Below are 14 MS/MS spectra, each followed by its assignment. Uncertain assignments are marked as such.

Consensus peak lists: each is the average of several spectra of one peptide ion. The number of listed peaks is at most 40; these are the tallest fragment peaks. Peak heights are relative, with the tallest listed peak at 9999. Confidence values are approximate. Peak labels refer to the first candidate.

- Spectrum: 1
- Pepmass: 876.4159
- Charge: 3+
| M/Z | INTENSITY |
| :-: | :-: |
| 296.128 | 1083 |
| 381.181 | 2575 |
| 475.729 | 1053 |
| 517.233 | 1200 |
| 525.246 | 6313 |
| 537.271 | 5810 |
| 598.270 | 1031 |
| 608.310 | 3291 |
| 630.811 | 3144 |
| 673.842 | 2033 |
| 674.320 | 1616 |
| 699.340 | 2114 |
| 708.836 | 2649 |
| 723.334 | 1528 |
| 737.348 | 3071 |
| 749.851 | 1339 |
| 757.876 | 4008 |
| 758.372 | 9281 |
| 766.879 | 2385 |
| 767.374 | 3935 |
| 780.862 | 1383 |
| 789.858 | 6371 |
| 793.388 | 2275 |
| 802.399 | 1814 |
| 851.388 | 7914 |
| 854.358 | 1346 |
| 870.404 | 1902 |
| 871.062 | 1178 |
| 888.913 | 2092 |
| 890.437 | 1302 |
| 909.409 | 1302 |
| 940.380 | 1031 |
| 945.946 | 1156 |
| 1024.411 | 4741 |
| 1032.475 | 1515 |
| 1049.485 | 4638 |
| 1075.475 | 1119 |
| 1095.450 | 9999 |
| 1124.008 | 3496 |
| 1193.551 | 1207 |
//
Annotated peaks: 381.181 -> y4, 723.334 -> y8, 909.409 -> y10 +GE, 1024.411 -> y11 +N[+0.9840], 1095.450 -> y12 +A, 789.858 -> y17(2+), 888.913 -> y19(2+) +PT, 945.946 -> y20(2+) +N, 296.128 -> b3 +SHA, 537.271 -> b6 +AVA, 608.310 -> b7 +A, 737.348 -> b8 +E, 851.388 -> b9 +N, 1049.485 -> b11 +PT, 525.246 -> b11(2+), 673.842 -> b14(2+) +PIS, 766.879 -> b16(2+) +SV, 802.399 -> b17(2+) +A, 1124.008 -> b24(2+), 780.862 -> y17-18(2+), 1193.551 -> y26-17(2+), 1032.475 -> b11-17, 708.836 -> b15-17(2+), 757.876 -> b16-18(2+), 758.372 -> b16-17(2+), 793.388 -> b17-18(2+), 870.404 -> prec-18(3+), 767.374 -> b16(2+) M+1
Assignment: SHAAVAAENPTPISSVAN[+0.9840]GEGEGVPGAH
Certainty: 0.90
PTMs: deamidation on N18
Residues the ladder does not order: S1-A3, A4-A6, P10-T11, P12-S14, S15-V16, G19-E20, G21-V24, P25-H28

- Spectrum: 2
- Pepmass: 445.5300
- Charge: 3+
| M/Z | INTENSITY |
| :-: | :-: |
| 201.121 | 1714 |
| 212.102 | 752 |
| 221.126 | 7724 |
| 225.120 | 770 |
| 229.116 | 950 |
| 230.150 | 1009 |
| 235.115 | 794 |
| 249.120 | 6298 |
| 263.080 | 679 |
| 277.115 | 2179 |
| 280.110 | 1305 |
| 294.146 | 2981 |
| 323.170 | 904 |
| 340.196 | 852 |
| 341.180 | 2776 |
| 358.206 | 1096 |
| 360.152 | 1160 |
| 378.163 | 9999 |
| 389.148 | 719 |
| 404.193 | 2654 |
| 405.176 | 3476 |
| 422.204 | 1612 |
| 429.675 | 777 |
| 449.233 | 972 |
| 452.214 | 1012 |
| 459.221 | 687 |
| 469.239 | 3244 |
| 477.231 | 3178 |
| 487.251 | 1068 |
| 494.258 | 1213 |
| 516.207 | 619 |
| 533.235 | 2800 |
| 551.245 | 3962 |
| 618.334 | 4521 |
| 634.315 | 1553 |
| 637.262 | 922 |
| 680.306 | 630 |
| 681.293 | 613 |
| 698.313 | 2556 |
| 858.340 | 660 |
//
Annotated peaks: 294.146 -> y2 +M[+15.9949]K, 422.204 -> y3 +Q, 551.245 -> y4 +E, 698.313 -> y5 +F, 858.340 -> y6 +C[+57.0215], 429.675 -> y6(2+), 249.120 -> b2 +TF, 378.163 -> b3 +E, 477.231 -> b4 +V, 637.262 -> b5 +C[+57.0215], 230.150 -> y2-64, 358.206 -> y3-64, 404.193 -> y3-18, 405.176 -> y3-17, 487.251 -> y4-64, 533.235 -> y4-18, 634.315 -> y5-64, 680.306 -> y5-18, 681.293 -> y5-17, 360.152 -> b3-18, 459.221 -> b4-18, 221.126 -> a2, 449.233 -> a4, 201.121 -> internal-EV-28, 229.116 -> internal-EV, 277.115 -> internal-FE, 389.148 -> internal-EVC[+57.0215]
Assignment: TFEVC[+57.0215]FEQM[+15.9949]K
Certainty: 0.99
PTMs: carbamidomethylation on C5 and oxidation on M9
Residues the ladder does not order: T1-F2, M9-K10

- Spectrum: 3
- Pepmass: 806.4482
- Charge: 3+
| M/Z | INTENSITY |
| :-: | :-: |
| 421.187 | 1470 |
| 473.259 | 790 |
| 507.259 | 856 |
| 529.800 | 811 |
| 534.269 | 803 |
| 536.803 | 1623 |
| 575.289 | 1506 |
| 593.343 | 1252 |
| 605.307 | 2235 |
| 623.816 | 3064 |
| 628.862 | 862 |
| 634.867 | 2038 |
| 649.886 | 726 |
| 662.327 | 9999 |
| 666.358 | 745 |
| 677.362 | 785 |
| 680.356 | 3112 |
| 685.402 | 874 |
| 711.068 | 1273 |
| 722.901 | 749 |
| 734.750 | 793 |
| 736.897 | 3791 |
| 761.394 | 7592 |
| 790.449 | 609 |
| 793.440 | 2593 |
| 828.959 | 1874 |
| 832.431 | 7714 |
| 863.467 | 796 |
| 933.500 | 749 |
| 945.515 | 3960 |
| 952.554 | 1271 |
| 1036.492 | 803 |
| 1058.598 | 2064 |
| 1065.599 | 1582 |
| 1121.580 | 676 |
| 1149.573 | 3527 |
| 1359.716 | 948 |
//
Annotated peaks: 421.187 -> y3 +HQH, 534.269 -> y4 +I, 605.307 -> y5 +A, 662.327 -> y6 +G, 761.394 -> y7 +V, 832.431 -> y8 +A, 945.515 -> y9 +L, 473.259 -> y9(2+), 1058.598 -> y10 +L, 529.800 -> y10(2+), 634.867 -> y12(2+) +PI, 952.554 -> y18(2+), 1065.599 -> y20(2+) +PE, 1036.492 -> b10, 1149.573 -> b11 +I, 575.289 -> b11(2+), 623.816 -> b12(2+) +P, 1359.716 -> b13 +I, 680.356 -> b13(2+), 736.897 -> b14(2+) +L, 793.440 -> b15(2+) +L, 828.959 -> b16(2+) +A, 1121.580 -> a11
Assignment: SEAPEPTRPAIPILLAVGAIHQH
Certainty: 0.99
PTMs: none
Residues the ladder does not order: S1-A3, P4-E5, P6-A10, H21-H23

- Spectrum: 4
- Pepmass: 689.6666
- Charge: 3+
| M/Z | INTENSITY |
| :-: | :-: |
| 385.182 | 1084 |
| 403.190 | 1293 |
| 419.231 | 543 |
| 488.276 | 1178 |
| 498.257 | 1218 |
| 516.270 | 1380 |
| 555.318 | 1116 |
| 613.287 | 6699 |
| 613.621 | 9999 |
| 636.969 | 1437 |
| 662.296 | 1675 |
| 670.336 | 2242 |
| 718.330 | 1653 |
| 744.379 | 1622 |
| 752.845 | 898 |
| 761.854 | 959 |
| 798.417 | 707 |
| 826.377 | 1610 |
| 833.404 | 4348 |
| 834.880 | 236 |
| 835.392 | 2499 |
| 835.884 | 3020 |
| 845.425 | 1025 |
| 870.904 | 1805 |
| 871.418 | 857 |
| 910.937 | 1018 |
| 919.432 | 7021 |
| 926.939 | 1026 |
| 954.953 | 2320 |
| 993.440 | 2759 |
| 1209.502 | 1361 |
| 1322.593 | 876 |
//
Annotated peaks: 555.318 -> y5, 670.336 -> y6 +D, 833.404 -> y7 +Y, 993.440 -> y8 +C[+57.0215], 1209.502 -> y10 +DT, 1322.593 -> y11 +L, 718.330 -> y12(2+) +I, 761.854 -> y13(2+) +S, 835.392 -> y14(2+) +F, 870.904 -> y15(2+) +A, 919.432 -> y16(2+) +P, 613.287 -> y16(3+), 954.953 -> y17(2+) +A, 636.969 -> y17(3+), 752.845 -> y13-18(2+), 826.377 -> y14-18(2+), 403.190 -> internal-PAFS, 516.270 -> internal-PAFSI, 613.621 -> y16(3+) M+1, 835.884 -> y14(2+) M+1, 871.418 -> y15(2+) M+1
Assignment: SAAPAFSILDTC[+57.0215]YDLTGHK
Certainty: 0.99
PTMs: carbamidomethylation on C12
Residues the ladder does not order: S1-A2, D10-T11, L15-K19

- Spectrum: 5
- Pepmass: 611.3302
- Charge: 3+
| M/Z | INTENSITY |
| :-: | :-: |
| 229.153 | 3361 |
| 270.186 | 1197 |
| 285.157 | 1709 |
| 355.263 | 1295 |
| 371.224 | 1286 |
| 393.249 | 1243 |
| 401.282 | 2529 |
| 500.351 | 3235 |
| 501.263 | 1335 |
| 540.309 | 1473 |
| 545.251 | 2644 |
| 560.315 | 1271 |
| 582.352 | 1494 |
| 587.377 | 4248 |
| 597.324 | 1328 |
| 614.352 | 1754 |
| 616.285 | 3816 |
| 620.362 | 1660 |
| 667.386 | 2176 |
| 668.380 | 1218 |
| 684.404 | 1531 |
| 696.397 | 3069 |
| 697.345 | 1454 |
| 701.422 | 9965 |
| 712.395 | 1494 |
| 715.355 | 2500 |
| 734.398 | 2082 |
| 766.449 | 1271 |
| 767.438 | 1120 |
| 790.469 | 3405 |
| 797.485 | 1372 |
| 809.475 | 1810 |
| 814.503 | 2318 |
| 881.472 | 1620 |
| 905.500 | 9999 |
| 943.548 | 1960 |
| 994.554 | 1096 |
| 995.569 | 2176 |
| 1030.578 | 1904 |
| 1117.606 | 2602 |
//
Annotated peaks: 401.282 -> y3 +LLR, 500.351 -> y4 +V, 587.377 -> y5 +S, 701.422 -> y6 +N, 814.503 -> y7 +L, 943.548 -> y8 +E, 1030.578 -> y9 +S, 1117.606 -> y10 +S, 545.251 -> b6, 616.285 -> b7 +A, 715.355 -> b8 +V, 270.186 -> y2-18, 684.404 -> y6-17, 797.485 -> y7-17, 697.345 -> b8-18
Assignment: TAAETAAVSSELNSVLLR
Certainty: 0.99
PTMs: none
Residues the ladder does not order: T1-A6, L16-R18

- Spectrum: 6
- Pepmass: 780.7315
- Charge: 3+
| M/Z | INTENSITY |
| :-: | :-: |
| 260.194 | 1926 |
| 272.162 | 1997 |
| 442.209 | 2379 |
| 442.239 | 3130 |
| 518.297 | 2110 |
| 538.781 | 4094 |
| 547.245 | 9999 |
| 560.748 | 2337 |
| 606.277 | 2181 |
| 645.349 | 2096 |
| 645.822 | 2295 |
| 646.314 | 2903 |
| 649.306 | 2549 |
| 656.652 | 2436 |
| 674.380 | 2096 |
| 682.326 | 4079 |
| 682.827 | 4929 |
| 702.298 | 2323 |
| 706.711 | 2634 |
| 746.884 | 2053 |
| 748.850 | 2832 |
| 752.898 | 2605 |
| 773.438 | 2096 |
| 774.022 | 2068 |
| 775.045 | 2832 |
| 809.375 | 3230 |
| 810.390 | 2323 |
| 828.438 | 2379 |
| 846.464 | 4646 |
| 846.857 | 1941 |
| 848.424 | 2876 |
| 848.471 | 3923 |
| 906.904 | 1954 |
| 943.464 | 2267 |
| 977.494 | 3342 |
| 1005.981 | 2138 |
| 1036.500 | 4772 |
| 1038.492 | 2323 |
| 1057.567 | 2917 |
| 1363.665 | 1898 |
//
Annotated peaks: 547.245 -> y5, 646.314 -> y6 +V, 809.375 -> y7 +Y, 1036.500 -> y9 +NL, 1363.665 -> y12 +PVM, 682.326 -> y12(2+), 518.297 -> b4, 846.464 -> b7 +SLQ, 977.494 -> b8 +M, 828.438 -> b7-18, 775.045 -> prec-17(3+), 442.209 -> internal-PVMN, 682.827 -> y12(2+) M+1, 810.390 -> y7 M+1
Assignment: QLLYSLQMPVMNLYVPGMDK
Certainty: 0.90
PTMs: none
Residues the ladder does not order: Q1-Y4, S5-Q7, P9-M11, N12-L13, P16-K20

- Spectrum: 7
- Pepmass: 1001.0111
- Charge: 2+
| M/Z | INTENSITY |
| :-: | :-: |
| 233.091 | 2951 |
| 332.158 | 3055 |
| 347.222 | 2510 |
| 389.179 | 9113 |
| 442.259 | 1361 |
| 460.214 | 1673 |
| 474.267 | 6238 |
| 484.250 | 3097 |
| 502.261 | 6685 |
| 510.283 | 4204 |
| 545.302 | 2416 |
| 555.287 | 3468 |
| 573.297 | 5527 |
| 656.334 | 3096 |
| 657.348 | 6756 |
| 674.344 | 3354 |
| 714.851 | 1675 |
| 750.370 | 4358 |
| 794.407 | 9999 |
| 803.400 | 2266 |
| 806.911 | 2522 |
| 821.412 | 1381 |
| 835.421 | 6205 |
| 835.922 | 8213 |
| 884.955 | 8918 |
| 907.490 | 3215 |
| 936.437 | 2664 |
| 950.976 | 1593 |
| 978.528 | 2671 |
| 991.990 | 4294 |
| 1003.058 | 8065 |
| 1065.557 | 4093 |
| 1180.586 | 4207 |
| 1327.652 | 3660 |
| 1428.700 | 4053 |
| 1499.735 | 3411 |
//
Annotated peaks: 347.222 -> y3 +SLK, 510.283 -> y4 +Y, 657.348 -> y5 +F, 794.407 -> y6 +H, 907.490 -> y7 +I, 978.528 -> y8 +A, 1065.557 -> y9 +S, 1180.586 -> y10 +D, 1327.652 -> y11 +F, 1428.700 -> y12 +T, 714.851 -> y12(2+), 1499.735 -> y13 +A, 750.370 -> y13(2+), 806.911 -> y14(2+) +I, 835.421 -> y15(2+) +G, 884.955 -> y16(2+) +V, 233.091 -> b2 +TM, 332.158 -> b3 +V, 389.179 -> b4 +G, 502.261 -> b5 +I, 573.297 -> b6 +A, 674.344 -> b7 +T, 821.412 -> b8 +F, 936.437 -> b9 +D, 484.250 -> b5-18, 555.287 -> b6-18, 656.334 -> b7-18, 803.400 -> b8-18, 474.267 -> a5, 545.302 -> a6, 991.990 -> prec-18(2+), 835.922 -> y15(2+) M+1
Assignment: TMVGIATFDSAIHFYSLK
Certainty: 0.99
PTMs: none
Residues the ladder does not order: T1-M2, S16-K18

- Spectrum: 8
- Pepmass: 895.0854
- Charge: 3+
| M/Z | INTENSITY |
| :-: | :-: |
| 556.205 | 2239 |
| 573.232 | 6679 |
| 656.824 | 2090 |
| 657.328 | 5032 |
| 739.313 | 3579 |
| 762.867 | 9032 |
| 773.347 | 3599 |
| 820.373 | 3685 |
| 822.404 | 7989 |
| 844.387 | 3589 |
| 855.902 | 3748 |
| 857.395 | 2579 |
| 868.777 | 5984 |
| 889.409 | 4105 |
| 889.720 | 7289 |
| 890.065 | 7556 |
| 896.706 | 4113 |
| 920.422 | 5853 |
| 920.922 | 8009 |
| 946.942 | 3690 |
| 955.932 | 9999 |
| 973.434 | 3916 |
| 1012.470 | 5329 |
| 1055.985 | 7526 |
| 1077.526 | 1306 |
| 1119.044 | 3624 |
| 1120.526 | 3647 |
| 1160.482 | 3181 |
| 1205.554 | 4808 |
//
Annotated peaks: 656.824 -> y11(2+), 762.867 -> y13(2+) +PD, 820.373 -> y14(2+) +D, 855.902 -> y15(2+) +A, 920.422 -> y16(2+) +E, 955.932 -> y17(2+) +A, 1012.470 -> y18(2+) +L, 1055.985 -> y19(2+) +S, 1205.554 -> y22(2+) +GNQ, 573.232 -> b5, 773.347 -> b7 +SL, 844.387 -> b8 +A, 973.434 -> b9 +E, 946.942 -> y17-18(2+), 556.205 -> b5-17, 889.409 -> prec-17(3+), 920.922 -> y16(2+) M+1
Assignment: SWGNQSLAEADPDVHSLMEQELAR
Certainty: 0.90
PTMs: none
Residues the ladder does not order: S1-W2, G3-Q5, P12-D13, V14-R24

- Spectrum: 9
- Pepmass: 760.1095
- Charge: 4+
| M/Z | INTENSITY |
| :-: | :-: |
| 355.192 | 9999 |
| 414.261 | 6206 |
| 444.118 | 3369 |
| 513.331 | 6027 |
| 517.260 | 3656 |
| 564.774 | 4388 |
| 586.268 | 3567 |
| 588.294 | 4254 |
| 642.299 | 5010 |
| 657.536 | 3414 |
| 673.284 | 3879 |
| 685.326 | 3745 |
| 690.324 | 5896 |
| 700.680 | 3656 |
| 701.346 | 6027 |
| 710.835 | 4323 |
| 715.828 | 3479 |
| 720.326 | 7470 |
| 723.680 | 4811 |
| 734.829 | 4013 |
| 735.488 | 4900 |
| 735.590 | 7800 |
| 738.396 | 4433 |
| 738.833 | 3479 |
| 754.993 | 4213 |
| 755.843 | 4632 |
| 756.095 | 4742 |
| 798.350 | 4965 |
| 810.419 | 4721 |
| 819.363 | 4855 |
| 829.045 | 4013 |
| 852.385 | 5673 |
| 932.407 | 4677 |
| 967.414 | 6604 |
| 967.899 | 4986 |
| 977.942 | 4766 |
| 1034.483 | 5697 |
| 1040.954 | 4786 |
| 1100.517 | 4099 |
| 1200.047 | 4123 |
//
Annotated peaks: 414.261 -> y4, 513.331 -> y5 +V, 810.419 -> y7 +C[+57.0215]H, 588.294 -> y10(2+) +AFF, 701.346 -> y12(2+) +PE, 852.385 -> y15(2+) +SQS, 734.829 -> y27(4+), 1034.483 -> b11, 967.414 -> b19(2+), 1040.954 -> b20(2+) +F, 755.843 -> prec-17(4+), 756.095 -> prec-17(4+) M+1, 967.899 -> b19(2+) M+1
Assignment: TPYGAVGHGGHYHSQSPEAFFC[+57.0215]HVPGLK
Certainty: 0.90
PTMs: carbamidomethylation on C22
Residues the ladder does not order: P2-H11, Y12-H13, S14-S16, P17-E18, C22-H23, P25-K28

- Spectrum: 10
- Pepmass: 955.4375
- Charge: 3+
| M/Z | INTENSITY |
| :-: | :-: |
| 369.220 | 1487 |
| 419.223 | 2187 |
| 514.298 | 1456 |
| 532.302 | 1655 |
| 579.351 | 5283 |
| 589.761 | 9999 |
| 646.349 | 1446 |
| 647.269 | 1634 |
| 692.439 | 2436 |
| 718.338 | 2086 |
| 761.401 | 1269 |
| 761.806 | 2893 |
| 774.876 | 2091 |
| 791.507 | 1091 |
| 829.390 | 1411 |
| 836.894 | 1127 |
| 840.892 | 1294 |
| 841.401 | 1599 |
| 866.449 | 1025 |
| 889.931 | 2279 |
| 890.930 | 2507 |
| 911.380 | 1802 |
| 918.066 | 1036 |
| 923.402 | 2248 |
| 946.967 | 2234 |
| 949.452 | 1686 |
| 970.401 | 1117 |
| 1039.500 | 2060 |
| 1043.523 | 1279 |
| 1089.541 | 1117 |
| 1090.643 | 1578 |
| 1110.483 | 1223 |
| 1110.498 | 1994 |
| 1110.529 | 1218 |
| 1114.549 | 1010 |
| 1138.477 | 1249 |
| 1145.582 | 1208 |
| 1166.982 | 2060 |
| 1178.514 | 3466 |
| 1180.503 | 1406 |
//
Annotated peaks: 923.402 -> y7, 1178.514 -> y10 +PSA, 589.761 -> y10(2+), 647.269 -> y11(2+) +D, 761.806 -> y14(2+) +DGG, 911.380 -> y17(2+) +ADI, 1138.477 -> y21(2+), 1166.982 -> y22(2+) +G, 419.223 -> b4, 532.302 -> b5 +I, 646.349 -> b7 +GG, 1043.523 -> b10 +PWN, 1114.549 -> b11 +A, 514.298 -> b5-18
Assignment: SLFAIGGPWNADIDGGDPSADC[+57.0215]SC[+57.0215]LIR
Certainty: 0.90
PTMs: carbamidomethylation on C22 and carbamidomethylation on C24
Residues the ladder does not order: S1-A4, P8-N10, D12-I13, D14-G16, P18-A20, D21-R27

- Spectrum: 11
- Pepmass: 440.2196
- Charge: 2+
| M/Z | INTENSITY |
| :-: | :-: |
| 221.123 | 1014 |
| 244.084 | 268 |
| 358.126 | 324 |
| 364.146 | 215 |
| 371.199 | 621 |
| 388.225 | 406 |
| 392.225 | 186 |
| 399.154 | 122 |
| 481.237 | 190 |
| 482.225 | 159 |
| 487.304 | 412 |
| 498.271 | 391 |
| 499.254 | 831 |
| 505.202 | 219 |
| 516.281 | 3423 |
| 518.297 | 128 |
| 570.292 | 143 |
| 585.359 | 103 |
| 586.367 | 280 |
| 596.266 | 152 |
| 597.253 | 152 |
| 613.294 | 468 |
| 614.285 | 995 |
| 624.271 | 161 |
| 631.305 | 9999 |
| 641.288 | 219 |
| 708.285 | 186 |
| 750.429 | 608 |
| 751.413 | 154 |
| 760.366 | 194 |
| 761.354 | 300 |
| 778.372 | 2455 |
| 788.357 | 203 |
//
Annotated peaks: 388.225 -> y3 +NVR, 516.281 -> y4 +Q, 631.305 -> y5 +D, 778.372 -> y6 +F, 364.146 -> b3 +TFD, 371.199 -> y3-17, 498.271 -> y4-18, 499.254 -> y4-17, 613.294 -> y5-18, 614.285 -> y5-17, 760.366 -> y6-18, 761.354 -> y6-17, 221.123 -> a2, 358.126 -> internal-DQN, 505.202 -> internal-FDQN
Assignment: TFDQNVR
Certainty: 0.99
PTMs: none
Residues the ladder does not order: N5-R7

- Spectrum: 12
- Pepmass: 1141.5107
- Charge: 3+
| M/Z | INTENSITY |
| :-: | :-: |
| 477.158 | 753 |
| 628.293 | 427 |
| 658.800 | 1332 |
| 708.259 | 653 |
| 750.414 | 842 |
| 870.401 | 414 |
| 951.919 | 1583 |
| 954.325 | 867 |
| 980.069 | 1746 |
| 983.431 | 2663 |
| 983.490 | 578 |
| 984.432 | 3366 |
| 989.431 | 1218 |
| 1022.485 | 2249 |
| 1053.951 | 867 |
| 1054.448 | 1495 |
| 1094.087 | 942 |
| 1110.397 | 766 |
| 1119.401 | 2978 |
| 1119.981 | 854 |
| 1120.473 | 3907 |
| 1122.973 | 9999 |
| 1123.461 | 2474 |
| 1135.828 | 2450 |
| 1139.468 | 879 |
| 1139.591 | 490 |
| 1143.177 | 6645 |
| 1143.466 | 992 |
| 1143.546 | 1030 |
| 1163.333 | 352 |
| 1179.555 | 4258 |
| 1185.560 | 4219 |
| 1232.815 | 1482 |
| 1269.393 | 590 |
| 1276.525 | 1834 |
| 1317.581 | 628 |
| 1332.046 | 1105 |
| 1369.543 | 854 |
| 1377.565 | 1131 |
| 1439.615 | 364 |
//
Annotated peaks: 1185.560 -> y11, 658.800 -> y12(2+) +M, 951.919 -> y18(2+), 983.431 -> b9, 1179.555 -> b11 +PV, 989.431 -> b19(2+), 1053.951 -> b20(2+) +E, 983.490 -> y9-18, 1135.828 -> prec-17(3+), 477.158 -> internal-DTEM, 1054.448 -> b20(2+) M+1
Assignment: SETLAHETNPVPDEPGSDTEMPSEDSPAVDIR
Certainty: 0.60
Could also be: something unlisted, probability 0.40

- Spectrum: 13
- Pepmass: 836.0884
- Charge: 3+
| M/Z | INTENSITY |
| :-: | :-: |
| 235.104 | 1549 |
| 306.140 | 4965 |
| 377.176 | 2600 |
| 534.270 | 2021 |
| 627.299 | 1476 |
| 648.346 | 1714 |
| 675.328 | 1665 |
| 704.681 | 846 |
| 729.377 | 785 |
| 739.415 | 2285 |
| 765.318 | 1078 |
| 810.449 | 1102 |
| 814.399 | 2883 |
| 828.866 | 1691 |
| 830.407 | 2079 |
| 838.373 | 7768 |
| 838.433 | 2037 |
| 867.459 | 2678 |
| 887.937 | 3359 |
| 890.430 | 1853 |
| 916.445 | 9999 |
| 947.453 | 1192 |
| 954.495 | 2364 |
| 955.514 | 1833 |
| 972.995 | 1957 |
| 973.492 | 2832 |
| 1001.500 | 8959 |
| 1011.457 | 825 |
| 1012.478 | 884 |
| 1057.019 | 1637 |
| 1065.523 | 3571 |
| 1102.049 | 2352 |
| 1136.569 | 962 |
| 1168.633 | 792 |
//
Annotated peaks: 739.415 -> y7, 810.449 -> y8 +A, 867.459 -> y9 +G, 954.495 -> y10 +S, 1168.633 -> y12 +TL, 814.399 -> y16(2+), 887.937 -> y17(2+) +F, 916.445 -> y18(2+) +G, 972.995 -> y19(2+) +L, 1001.500 -> y20(2+) +G, 1065.523 -> y21(2+) +Q, 1136.569 -> y23(2+) +AA, 235.104 -> b2 +SF, 306.140 -> b3 +A, 377.176 -> b4 +A, 675.328 -> b7 +QGL, 1057.019 -> y21-17(2+), 830.407 -> prec-17(3+), 955.514 -> y10 M+1, 973.492 -> y19(2+) M+1
Assignment: SFAAQGLGFNDMVTLSGAHSIGVAR
Certainty: 0.99
PTMs: none
Residues the ladder does not order: S1-F2, N10-V13, T14-L15, H19-R25

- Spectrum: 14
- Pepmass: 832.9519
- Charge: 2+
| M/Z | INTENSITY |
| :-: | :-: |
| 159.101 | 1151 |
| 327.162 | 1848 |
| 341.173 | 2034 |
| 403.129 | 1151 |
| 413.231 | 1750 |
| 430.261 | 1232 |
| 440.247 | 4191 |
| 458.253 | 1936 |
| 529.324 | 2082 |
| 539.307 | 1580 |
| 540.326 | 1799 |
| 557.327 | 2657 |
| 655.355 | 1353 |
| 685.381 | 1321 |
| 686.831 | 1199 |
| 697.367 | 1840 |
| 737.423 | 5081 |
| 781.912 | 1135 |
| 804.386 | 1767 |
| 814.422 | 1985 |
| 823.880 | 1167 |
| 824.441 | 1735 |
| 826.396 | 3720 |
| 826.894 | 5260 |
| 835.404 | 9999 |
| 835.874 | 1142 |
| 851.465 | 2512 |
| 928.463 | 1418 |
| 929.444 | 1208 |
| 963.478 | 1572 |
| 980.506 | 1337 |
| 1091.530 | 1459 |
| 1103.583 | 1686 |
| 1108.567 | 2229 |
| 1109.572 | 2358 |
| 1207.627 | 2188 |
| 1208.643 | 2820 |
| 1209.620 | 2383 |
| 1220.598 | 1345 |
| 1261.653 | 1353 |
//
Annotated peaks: 737.423 -> y7, 851.465 -> y8 +N, 980.506 -> y9 +E, 1108.567 -> y10 +Q, 1207.627 -> y11 +V, 697.367 -> y13(2+) +SV, 458.253 -> b5, 557.327 -> b6 +V, 685.381 -> b7 +Q, 814.422 -> b8 +E, 928.463 -> b9 +N, 963.478 -> y9-17, 1091.530 -> y10-17, 440.247 -> b5-18, 430.261 -> a5, 529.324 -> a6, 1109.572 -> y10 M+1, 1208.643 -> y11 M+1
Assignment: TGISVVQENPGSLVHK
Certainty: 0.90
PTMs: none
Residues the ladder does not order: T1-I3, S4-V5, P10-K16

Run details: The sample originates from Zea mays. Ions fragmented via CID.